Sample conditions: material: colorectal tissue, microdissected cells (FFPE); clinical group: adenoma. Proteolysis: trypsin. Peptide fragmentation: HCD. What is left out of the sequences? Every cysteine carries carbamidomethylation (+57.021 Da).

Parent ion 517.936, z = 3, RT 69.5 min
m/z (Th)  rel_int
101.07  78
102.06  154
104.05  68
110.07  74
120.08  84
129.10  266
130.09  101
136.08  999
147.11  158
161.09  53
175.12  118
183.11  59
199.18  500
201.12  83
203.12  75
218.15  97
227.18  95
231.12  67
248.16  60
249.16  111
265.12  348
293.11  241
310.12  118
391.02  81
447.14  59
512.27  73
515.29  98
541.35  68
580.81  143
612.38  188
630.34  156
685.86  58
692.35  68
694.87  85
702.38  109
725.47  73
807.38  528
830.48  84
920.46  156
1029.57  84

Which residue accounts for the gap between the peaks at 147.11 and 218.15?
Subtraction gives 71.04, which matches the residue mass of alanine (A) (71.04).

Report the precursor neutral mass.
1550.786 Da, i.e. (m/z − 1.00728) × 3.

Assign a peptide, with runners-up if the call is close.
YEVMAQKNLQEAK
Conf.: 0.99

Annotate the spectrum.
  101.07 Q immonium
  102.06 E immonium
  104.05 M immonium
  129.10 y_1-H2O
  130.09 y_1-NH3
  136.08 Y immonium
  147.11 y_1
  201.12 y_2-NH3
  203.12 internal VM-CO
  218.15 y_2
  231.12 internal VM
  265.12 a_2
  293.11 b_2
  515.29 y_9²⁺
  580.81 y_10²⁺
  630.34 y_11²⁺
  685.86 y_12-H2O²⁺
  694.87 y_12²⁺
  702.38 y_6
  830.48 y_7
  1029.57 y_9

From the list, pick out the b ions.
b2.